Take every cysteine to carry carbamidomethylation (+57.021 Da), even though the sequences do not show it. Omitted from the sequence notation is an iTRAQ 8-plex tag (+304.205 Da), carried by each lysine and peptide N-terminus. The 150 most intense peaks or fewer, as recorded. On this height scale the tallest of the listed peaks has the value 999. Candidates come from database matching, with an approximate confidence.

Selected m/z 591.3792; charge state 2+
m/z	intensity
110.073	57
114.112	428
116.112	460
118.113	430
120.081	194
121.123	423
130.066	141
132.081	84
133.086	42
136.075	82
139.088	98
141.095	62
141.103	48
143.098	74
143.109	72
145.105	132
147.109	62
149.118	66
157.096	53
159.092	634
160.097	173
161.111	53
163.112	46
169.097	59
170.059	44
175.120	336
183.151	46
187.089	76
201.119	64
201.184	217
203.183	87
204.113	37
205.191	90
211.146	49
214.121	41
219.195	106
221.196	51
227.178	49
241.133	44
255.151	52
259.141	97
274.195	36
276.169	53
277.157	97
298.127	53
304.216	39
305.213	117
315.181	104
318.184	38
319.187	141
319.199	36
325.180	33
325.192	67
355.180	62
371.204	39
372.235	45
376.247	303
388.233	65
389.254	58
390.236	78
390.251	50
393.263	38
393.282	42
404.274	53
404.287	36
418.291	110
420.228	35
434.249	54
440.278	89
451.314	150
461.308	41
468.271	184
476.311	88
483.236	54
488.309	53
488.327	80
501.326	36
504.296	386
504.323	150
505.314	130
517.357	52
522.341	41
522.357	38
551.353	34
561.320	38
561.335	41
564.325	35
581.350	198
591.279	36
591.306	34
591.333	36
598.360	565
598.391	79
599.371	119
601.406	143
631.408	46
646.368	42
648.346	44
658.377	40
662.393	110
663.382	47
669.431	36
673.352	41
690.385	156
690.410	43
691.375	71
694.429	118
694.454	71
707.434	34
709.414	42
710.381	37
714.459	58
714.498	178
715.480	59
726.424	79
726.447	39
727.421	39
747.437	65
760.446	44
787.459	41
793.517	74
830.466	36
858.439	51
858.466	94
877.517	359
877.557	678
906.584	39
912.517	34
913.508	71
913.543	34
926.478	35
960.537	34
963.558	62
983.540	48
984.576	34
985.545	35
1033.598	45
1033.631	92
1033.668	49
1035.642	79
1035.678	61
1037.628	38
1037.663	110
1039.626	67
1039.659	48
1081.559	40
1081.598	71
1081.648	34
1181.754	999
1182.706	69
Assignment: YLLVLTR
Posterior probability: 0.90
Not ruled out: none in contention
Formula: C49[13C]7H96N13[15N]O13
Monoisotopic mass: 1180.7486 Da
Error: -4.1 ppm
Protein match: Ring finger protein 213 (RNF213, A0ABI7Z923)
Organism: Felis catus
Measured neutral mass: 1180.744 Da
Order taken from the database: none
Marked peaks: tag reporter (116.112), tag reporter (118.113), tag reporter (114.112), y1+ (175.120), b2+ (581.350), b1+ (468.271), y6+ (714.498), y5+ (601.406), cleaved tag (305.213), y2-NH3+ (259.141), a1+ (440.278), Y immonium (136.075), y4+ (488.327), b4+ (793.517), b3+ (694.454), y3+ (389.254), y2+ (276.169)

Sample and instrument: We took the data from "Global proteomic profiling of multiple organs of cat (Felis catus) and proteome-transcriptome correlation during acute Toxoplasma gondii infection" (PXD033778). The sample was sourced from Felis catus. Recorded for this sample: time: 7 days post-infection. The sample was digested using trypsin. Spectrometer: TripleTOF 5600.